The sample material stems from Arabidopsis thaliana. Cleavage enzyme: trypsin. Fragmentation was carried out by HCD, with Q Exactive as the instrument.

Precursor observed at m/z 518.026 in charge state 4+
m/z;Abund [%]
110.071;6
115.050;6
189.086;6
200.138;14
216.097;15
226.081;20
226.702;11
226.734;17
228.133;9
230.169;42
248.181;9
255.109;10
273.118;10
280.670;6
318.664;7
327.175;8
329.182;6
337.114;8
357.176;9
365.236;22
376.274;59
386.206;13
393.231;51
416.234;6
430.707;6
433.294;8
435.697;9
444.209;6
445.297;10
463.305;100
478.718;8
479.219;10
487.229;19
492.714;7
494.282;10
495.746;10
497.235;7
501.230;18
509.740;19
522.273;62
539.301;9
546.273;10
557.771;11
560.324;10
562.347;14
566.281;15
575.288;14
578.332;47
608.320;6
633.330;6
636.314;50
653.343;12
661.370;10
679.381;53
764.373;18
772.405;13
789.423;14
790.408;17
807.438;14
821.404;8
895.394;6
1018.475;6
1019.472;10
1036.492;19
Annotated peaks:
376.274,y1
463.305,y2
578.332,y3
679.381,y4
807.438,y5
393.231,b1
522.273,b2
636.314,b3
764.373,b4
1036.492,b7
445.297,y2-H2O
560.324,y3-H2O
661.370,y4-H2O
789.423,y5-H2O
790.408,y5-NH3
1018.475,b7-H2O
365.236,a1
494.282,a2
608.320,a3
200.138,int. NL-CO
216.097,int. TN
228.133,int. NL
255.109,int. GTN-H2O
273.118,int. GTN
329.182,int. TNL
386.206,int. GTNL
230.169,whole tag
Shortlist:
1. [TMT6plex]-YENQGTNLLQTDSK[TMT6plex], 99%
Formula: C83[13C]8H147N21[15N]2O31; Explained intensity: 65%; Cleavages seen: 10 of 13; Stretches of unproven order: G5-N7